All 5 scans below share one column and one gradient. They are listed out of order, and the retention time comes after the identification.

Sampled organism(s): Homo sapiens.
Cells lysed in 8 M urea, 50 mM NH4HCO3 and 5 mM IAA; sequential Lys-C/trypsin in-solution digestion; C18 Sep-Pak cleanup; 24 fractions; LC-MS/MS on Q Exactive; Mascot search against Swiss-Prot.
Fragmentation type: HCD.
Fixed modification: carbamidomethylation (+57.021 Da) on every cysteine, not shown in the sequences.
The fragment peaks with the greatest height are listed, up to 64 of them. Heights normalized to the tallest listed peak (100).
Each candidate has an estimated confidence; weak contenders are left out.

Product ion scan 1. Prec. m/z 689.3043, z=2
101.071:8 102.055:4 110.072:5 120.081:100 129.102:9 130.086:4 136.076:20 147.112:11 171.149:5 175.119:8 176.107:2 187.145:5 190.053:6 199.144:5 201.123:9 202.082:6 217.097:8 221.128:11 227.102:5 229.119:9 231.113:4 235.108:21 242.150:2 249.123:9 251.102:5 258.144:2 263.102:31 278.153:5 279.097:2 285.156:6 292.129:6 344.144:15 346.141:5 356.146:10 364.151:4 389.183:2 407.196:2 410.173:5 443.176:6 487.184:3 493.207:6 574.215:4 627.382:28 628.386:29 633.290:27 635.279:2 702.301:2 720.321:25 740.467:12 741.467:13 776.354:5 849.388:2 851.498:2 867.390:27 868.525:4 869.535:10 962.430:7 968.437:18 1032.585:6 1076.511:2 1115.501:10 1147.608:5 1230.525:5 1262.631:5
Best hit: FDFTFSPEEMK (confidence 99%)
Fragment assignments:
102.055	immonium E
120.081	immonium F
129.102	y1-H2O
130.086	y1-NH3
147.112	y1
221.128	internal FT-CO
227.102	internal PE
231.113	internal FT-H2O
235.108	a2
249.123	internal FT
263.102	b2
278.153	y2
346.141	internal DFT-H2O
356.146	internal PEE
364.151	internal DFT
389.183	y3-H2O
407.196	y3
410.173	b3
443.176	internal SPEE
487.184	internal PEEM
493.207	b4-H2O
633.290	y5
720.321	y6
867.390	y7
968.437	y8
1115.501	y9
1230.525	y10
Looks chimeric with: LDDYQLPEILR (2+), giving y1 175.119, b2 229.119, b3 344.144, y5 627.382, y6 740.467, y7 868.525
RT (min): 40.1

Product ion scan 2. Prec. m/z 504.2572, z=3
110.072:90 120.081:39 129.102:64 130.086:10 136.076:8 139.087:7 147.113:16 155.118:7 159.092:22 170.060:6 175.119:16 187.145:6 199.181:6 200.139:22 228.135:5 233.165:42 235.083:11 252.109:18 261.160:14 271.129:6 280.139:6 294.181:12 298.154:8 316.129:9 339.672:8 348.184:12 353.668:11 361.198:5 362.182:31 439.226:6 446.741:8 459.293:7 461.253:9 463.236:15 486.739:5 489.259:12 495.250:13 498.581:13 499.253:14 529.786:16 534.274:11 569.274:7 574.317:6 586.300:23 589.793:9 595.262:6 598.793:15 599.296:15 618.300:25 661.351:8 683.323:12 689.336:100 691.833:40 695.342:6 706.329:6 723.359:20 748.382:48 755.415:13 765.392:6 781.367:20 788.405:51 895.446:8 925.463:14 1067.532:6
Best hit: KWEAAHVAEQWR (confidence 99%)
Fragment assignments:
110.072	immonium H
159.092	immonium W
175.119	y1
280.139	internal AAH
298.154	b2-NH3
316.129	internal WE
353.668	b6-NH3^2
361.198	y2
362.182	b6^2
463.236	y7^2
489.259	y3
498.581	p-NH3^3
534.274	y9^2
569.274	b5-NH3
586.300	b5
589.793	y10-H2O^2
598.793	y10^2
599.296	y10^2 M+1
618.300	y4
683.323	y11-NH3^2
689.336	y5
691.833	y11^2
706.329	b6-NH3
723.359	b6
788.405	y6
925.463	y7
1067.532	y9
RT (min): 21.7

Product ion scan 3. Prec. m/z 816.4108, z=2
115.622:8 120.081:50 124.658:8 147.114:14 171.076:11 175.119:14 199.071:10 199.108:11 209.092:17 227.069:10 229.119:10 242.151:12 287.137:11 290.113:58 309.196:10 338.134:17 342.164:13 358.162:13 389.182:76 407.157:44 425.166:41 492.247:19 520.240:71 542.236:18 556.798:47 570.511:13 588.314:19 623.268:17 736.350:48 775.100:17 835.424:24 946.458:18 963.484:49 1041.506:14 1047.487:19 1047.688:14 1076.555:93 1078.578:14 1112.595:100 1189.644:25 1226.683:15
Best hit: EPESILQVLSQ[+0.9840]MEK (confidence 99%)
Fragment assignments:
147.114	y1
199.108	a2
209.092	b2-H2O
242.151	internal LQ
338.134	b3-H2O
389.182	y3-H2O
425.166	b4-H2O
623.268	y5
736.350	y6
835.424	y7
946.458	y8-NH3
963.484	y8
1076.555	y9
1078.578	b10-H2O
1189.644	y10
RT (min): 53.7

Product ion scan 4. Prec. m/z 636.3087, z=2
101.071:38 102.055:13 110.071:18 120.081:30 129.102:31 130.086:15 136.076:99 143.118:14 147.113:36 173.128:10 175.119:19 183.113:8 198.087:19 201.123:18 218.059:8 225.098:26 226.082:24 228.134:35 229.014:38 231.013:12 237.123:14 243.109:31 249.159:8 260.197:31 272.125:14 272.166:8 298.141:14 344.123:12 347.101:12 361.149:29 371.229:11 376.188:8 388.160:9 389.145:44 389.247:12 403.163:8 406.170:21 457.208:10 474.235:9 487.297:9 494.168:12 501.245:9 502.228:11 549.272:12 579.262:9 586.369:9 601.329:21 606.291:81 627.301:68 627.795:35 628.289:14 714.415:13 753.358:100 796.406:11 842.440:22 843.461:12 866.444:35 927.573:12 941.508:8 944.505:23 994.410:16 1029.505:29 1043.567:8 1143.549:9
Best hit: QNYLFGCELK (confidence 99%)
Fragment assignments:
101.071	a1
102.055	immonium E
120.081	immonium F
129.102	y1-H2O
130.086	y1-NH3
136.076	immonium Y
147.113	y1
218.059	internal GC
225.098	b2-H2O
226.082	b2-NH3
243.109	b2
260.197	y2
347.101	internal GCE
371.229	y3-H2O
388.160	b3-H2O
389.145	b3-NH3
403.163	internal CEL
406.170	b3
494.168	internal FGCE
501.245	b4-H2O
502.228	b4-NH3
549.272	y4
606.291	y5
627.301	p-H2O^2
627.795	p-NH3^2
753.358	y6
866.444	y7
994.410	b8-H2O
1029.505	y8
1143.549	y9
RT (min): 32.4

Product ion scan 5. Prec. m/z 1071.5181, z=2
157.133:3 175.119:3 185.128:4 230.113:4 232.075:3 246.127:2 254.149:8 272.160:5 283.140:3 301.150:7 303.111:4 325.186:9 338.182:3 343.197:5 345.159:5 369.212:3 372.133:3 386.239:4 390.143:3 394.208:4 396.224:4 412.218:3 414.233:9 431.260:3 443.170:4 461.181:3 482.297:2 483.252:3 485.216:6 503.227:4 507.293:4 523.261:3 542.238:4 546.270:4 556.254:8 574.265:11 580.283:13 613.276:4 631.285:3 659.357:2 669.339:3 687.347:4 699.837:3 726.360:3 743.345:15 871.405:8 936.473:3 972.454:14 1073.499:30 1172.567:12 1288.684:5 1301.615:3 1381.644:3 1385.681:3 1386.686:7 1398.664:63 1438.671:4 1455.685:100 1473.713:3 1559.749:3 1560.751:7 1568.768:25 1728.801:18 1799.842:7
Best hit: ALSAACLGPEVTTQYGGQYR (confidence 99%)
Fragment assignments:
157.133	a2
175.119	y1
185.128	b2
230.113	internal TQ
232.075	internal AC
254.149	b3-H2O
272.160	b3
303.111	internal AAC
325.186	b4-H2O
338.182	y2
343.197	b4
345.159	internal ACL
386.239	a5
390.143	internal SAAC
396.224	b5-H2O
414.233	b5
523.261	y4
546.270	a6
556.254	b6-H2O
574.265	b6
580.283	y5
659.357	a7
669.339	b7-H2O
687.347	b7
699.837	y12^2
726.360	b8-H2O
743.345	y6
871.405	y7
972.454	y8
1073.499	y9
1172.567	y10
1301.615	y11
1381.644	y12-NH3
1398.664	y12
1438.671	y13-NH3
1455.685	y13
1568.768	y14
1728.801	y15
1799.842	y16
RT (min): 31.2